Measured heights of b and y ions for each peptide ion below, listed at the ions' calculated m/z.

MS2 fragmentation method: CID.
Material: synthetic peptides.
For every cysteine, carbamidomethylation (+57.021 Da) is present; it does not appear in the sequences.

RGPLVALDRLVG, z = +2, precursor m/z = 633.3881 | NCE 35
<pre>
[1109.668,32] y11+
[1091.668,3] b10+
[1052.646,21] y10+
[978.584,1] b9+
[955.594,3] y9+
[842.509,12] y8+
[822.483,100] b8+
[743.441,16] y7+
[707.456,18] b7+
[672.404,5] y6+
[595.872,100] b11++
[594.372,23] b6+
[559.320,20] y5+
[555.338,13] y11++
[546.338,40] b10++
[526.827,6] y10++
[523.335,30] b5+
[489.796,85] b9++
[478.300,5] y9++
[444.293,94] y4+
[424.267,8] b4+
[421.758,3] y8++
[411.745,2] b8++
[372.224,2] y7++
[354.232,2] b7++
[311.183,1] b3+
[297.690,1] b6++
[214.130,2] b2+
</pre>

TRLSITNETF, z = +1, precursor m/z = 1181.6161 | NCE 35
<pre>
[1080.568,7] y9+
[1016.537,25] b9+
[915.489,100] b8+
[811.383,3] y7+
[786.447,27] b7+
[724.351,7] y6+
[672.404,3] b6+
[611.267,7] y5+
[571.356,7] b5+
[510.219,3] y4+
[458.272,8] b4+
[371.240,3] b3+
</pre>

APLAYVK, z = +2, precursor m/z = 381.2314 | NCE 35
<pre>
[690.419,5] y6+
[615.350,4] b6+
[593.366,30] y5+
[516.282,2] b5+
[480.282,13] y4+
[409.245,4] y3+
[353.218,7] b4+
[345.713,100] y6++
[297.186,5] y5++
[282.181,3] b3+
[246.181,1] y2+
[169.097,8] b2+
[147.113,3] y1+
</pre>

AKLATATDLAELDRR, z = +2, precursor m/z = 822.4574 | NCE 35
<pre>
[1469.796,20] b14+
[1444.775,1] y13+
[1331.691,4] y12+
[1313.695,100] b13+
[1260.654,2] y11+
[1198.668,8] b12+
[1159.607,3] y10+
[1088.569,4] y9+
[1085.584,14] b11+
[987.522,5] y8+
[956.541,8] b10+
[885.504,5] b9+
[872.495,72] y7+
[786.939,9] y14++
[772.420,86] b8+
[759.411,7] y6+
[735.402,2] b14++
[722.891,31] y13++
[688.374,4] y5+
[666.349,8] y12++
[657.393,10] b7+
[630.831,9] y11++
[580.307,2] y10++
[559.331,12] y4+
[556.345,8] b6+
[544.788,2] y9++
[543.295,3] b11++
[494.265,3] y8++
[485.308,3] b5+
[443.256,2] b9++
[436.751,3] y7++
[384.261,6] b4+
[331.220,52] y2+
[313.223,23] b3+
</pre>